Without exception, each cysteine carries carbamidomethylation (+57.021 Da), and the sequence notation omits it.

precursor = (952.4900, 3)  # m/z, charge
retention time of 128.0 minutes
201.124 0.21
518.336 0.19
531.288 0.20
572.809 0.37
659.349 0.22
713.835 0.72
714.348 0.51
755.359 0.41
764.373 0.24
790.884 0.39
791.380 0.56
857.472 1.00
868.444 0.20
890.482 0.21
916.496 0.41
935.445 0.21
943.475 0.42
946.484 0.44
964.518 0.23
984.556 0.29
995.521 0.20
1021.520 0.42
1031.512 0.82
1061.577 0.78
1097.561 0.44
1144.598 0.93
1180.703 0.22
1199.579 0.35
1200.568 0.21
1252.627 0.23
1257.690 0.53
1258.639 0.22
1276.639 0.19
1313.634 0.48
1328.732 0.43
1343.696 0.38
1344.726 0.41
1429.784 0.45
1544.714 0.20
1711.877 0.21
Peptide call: (-17.03)-QREEFQQQAANLTAIIDEKEQNLR, probability 90%
Modified residues: cyclisation to pyroglutamate on the N-terminus
Precursor error: +9.5 ppm
Explained intensity: 48%
Neutral mass: 2854.448 Da
Stretches of unproven order: Q1-A10, N11-L12, E18-K19, E20-R24
Labelled peaks:
- 572.809: y9++
- 659.349: y5+
- 713.835: b12++
- 755.359: b13-H2O++
- 764.373: b13++
- 790.884: b14-H2O++
- 791.380: b14-NH3++
- 916.496: y7+
- 946.484: prec-H2O+++
- 1031.512: y8+
- 1144.598: y9+
- 1199.579: b10+
- 1257.690: y10+
- 1328.732: y11+
- 1429.784: y12+
- 1711.877: b15+

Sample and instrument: Sample origin: Homo sapiens. Conditions of this sample: material: glioblastoma cell line cells. Fragmentation was carried out by HCD.